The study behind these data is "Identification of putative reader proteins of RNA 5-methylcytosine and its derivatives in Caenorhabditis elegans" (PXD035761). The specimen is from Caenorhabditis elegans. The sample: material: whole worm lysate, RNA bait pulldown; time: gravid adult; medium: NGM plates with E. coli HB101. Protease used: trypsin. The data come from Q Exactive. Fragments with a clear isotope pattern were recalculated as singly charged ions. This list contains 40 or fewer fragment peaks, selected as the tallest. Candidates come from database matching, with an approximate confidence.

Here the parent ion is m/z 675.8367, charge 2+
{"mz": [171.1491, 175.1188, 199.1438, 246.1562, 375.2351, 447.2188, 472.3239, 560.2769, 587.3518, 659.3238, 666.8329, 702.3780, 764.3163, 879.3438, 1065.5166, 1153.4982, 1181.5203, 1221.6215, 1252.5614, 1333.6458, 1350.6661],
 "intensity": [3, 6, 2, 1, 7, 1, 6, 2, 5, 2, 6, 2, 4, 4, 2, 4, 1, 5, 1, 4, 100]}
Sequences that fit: {"ERAEYN[+0.9840]DLLAR": "99%"}
Mods: deamidation on N6
Calculated monoisotopic mass: 1349.6575 Da
Mass error: +1.0 ppm
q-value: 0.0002
Species: Caenorhabditis elegans
Observed mass: 1349.659 Da
Annotation:
- 175.1188: y1
- 246.1562: y2
- 472.3239: y4
- 587.3518: y5
- 702.3780: y6
- 1065.5166: y9
- 1221.6215: y10
- 764.3163: b6
- 879.3438: b7
- 666.8329: parent-H2O 2+
- 1350.6661: parent